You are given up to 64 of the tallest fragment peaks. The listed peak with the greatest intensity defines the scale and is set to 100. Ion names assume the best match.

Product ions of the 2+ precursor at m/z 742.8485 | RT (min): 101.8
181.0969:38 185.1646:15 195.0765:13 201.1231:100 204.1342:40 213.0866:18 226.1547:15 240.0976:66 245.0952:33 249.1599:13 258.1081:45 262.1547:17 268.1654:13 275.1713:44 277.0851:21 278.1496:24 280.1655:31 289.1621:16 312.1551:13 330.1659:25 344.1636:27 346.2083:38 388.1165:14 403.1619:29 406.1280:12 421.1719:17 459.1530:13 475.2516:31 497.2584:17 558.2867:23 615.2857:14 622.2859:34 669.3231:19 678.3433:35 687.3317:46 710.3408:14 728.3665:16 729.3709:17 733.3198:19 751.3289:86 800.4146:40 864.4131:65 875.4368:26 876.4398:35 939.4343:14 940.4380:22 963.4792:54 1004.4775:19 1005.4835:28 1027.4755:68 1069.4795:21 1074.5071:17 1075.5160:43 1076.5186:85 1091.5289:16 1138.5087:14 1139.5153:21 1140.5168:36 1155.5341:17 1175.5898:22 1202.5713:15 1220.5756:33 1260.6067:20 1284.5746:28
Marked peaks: 201.1231 = b2 | 204.1342 = y2 | 275.1713 = y3 | 312.1551 = b3-H2O | 330.1659 = b3 | 346.2083 = y4 | 388.1165 = internal EM(+15.99)E-H2O | 403.1619 = internal EQY-H2O | 406.1280 = internal EM(+15.99)E | 421.1719 = internal EQY | 475.2516 = y5 | 558.2867 = y6-CH4SO | 622.2859 = y6 | 687.3317 = y7-CH4SO | 733.3198 = y7-H2O | 751.3289 = y7 | 800.4146 = y8-CH4SO | 864.4131 = y8 | 963.4792 = y9-CH4SO | 1027.4755 = y9 | 1091.5289 = y10-CH4SO | 1138.5087 = y10-NH3 | 1155.5341 = y10 | 1220.5756 = y11-CH4SO | 1284.5746 = y11
Putative IDs:
#1 TVEQYIEM(+15.99)EAAGK (0.99)
Precursor mass error: -2.7 ppm; Intensity explained: 48%; Bonds covered: 10 of 12; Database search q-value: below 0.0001; Source protein: Magnesium-chelatase 38 kDa subunit (bchI, Q93SW1); Location: 111-123; Precursor neutral mass: 1483.682 Da; Order not fixed by the main ion series: T1-V2, G12-K13

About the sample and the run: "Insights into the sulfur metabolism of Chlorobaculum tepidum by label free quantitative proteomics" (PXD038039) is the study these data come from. Species: Chlorobaculum tepidum TLS. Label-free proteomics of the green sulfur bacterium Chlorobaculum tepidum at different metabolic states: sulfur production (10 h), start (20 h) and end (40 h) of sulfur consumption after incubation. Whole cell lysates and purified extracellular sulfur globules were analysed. Sample details: material: whole cell lysate; time: 40 hours post incubation. Enzymatic digestion was performed using trypsin. The spectra were recorded with HCD fragmentation.